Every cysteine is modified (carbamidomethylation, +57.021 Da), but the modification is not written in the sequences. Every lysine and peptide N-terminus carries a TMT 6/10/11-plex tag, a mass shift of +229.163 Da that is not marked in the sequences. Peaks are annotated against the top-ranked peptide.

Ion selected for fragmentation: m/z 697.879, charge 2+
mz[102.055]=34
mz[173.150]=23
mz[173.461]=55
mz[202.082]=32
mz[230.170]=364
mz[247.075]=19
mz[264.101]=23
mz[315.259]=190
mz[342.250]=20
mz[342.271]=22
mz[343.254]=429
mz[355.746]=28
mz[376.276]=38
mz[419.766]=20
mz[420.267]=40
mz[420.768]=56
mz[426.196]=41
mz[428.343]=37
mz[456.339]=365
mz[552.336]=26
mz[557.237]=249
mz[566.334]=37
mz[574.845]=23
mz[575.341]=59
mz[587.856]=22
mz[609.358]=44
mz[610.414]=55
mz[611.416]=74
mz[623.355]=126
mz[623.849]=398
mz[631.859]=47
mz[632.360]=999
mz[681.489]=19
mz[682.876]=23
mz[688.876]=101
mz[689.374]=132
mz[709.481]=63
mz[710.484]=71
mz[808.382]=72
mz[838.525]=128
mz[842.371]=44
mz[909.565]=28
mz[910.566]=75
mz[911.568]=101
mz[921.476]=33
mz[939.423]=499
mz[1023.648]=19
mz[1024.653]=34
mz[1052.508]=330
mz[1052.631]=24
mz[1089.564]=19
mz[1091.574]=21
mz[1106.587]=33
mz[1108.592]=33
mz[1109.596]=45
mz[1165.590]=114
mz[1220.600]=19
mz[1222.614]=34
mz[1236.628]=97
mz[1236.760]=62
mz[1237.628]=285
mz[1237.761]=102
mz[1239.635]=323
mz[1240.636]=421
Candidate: unidentified

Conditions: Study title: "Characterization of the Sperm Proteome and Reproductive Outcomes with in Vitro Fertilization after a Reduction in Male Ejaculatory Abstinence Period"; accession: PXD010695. Sampled organism(s): Homo sapiens. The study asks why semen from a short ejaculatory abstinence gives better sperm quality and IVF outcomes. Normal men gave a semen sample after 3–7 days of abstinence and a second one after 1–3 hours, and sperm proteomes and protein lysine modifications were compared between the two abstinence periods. Digestion of the proteins employed trypsin. Recorded with HCD fragmentation (instrument: Orbitrap Fusion).